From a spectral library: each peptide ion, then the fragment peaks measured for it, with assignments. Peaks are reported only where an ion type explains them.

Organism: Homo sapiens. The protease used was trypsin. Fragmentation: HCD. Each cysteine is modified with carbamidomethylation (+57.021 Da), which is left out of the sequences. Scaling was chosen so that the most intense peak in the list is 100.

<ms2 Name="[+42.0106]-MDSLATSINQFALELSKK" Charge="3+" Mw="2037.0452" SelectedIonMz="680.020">
<MZ>174.06 146.06 358.11 129.10 104.05 120.08 289.09 173.13 935.56 788.49 1177.66 376.12 298.14 185.06 216.13 201.12 362.24 175.07 243.11 475.32 604.37 147.11 717.45 471.19 348.12 185.13 101.07 102.06 157.13 243.13 275.21 203.07 173.09 589.33 130.09 356.19 155.08 1063.60 171.08 1377.76 189.09 1290.74 390.18 489.20 314.17 145.10 1160.62 215.14 461.21 228.14 1046.59 316.15 219.11 586.35 183.11</MZ>
<rel>100 74 63 59 53 49 46 39 34 34 25 24 21 20 19 19 18 18 18 17 16 16 15 14 13 12 12 12 11 11 11 11 10 10 10 9 9 9 8 8 8 8 8 7 7 5 5 5 5 4 4 4 3 3 3</rel>
<ann>"b1" "a1" "b3-18" "y1-18" "immonium M" "immonium F" "b2" "int SL-28" "y8" "y7" "y10" "b3" "int DSL-18" "int DS-18" "int SK" "int SL" "y3" "int DS-28" "int NQ" "y4" "y5" "y1" "y6" "b4-18" "a3" "int LA" "immonium Q" "immonium E" "int LA-28" "int LE" "y2" "int DS" "int AT" "y10^2+" "y1-17" "int INQ" "int AT-18" "y9" "int TS-18" "y12" "int TS" "y11" "int NQF" "b4" "int ALE" "int AT-28" "y10-17" "int LE-28" "int NQFA" "int IN" "y9-17" "int DSL" "int FA" "y5-18" "int SL-18"</ann>
</ms2>
Conf.: very strong